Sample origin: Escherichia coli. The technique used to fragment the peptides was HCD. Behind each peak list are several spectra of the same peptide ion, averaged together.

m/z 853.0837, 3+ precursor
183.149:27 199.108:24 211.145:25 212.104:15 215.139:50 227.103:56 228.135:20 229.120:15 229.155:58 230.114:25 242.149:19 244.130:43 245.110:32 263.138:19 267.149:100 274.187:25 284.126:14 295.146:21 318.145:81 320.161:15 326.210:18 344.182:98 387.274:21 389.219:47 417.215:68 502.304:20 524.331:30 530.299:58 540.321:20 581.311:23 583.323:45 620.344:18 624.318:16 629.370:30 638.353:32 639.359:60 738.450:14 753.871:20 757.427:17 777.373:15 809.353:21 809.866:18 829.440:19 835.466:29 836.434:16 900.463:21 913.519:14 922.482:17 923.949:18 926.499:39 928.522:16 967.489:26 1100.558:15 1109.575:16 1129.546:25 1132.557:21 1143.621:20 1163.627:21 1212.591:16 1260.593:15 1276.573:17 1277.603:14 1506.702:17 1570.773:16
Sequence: FFPGYVLVQMVM[+15.9949]NDASW[+31.9898]HLVR (75%); FFPGYVLVQM[+15.9949]VMNDASW[+31.9898]HLVR (25%)
Positional isomers that this scan does not fully resolve.
Labelled peaks for the leading candidate:
267.149: a2
274.187: y2
295.146: b2
387.274: y3
524.331: y4
753.871: y12^2
809.353: y13-NH3^2
809.866: y13-NH3^2 M+1
829.440: y6
900.463: y7
923.949: y15^2
1129.546: y9
1212.591: y10-CH4SO
1276.573: y10
1506.702: y12